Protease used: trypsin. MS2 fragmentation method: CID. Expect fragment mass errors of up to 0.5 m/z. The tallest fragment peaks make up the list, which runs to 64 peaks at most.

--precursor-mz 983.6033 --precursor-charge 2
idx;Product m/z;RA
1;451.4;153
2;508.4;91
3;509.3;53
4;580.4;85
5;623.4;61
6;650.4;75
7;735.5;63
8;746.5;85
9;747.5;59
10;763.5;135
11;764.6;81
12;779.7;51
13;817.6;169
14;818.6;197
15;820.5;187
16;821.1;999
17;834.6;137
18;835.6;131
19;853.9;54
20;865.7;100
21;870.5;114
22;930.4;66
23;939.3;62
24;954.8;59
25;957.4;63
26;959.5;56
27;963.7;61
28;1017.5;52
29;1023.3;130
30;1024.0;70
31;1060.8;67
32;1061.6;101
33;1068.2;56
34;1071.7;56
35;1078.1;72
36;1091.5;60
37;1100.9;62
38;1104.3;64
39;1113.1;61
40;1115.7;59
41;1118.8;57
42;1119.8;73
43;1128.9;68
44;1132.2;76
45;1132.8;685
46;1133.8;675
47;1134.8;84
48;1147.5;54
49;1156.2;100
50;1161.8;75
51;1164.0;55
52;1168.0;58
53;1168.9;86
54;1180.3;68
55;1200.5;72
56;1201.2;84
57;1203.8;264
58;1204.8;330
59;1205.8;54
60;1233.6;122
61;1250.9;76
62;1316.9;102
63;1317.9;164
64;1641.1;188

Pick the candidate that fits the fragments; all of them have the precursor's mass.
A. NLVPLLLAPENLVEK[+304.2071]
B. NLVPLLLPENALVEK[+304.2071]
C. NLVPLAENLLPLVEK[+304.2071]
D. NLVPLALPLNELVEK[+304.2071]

A, which is NLVPLLLAPENLVEK[+304.2071].

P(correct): 0.99
Peak labels:
y1 451.4
y2 580.4
b6 650.4
a7 735.5
b7-NH3 746.5
b7 763.5
b7 M+1 764.6
b8-NH3 817.6
y12^2 820.5
b8 834.6
y13^2 870.5
b10 1060.8
y7-NH3 1115.7
y7 1132.8
y8 1203.8
y9 1316.9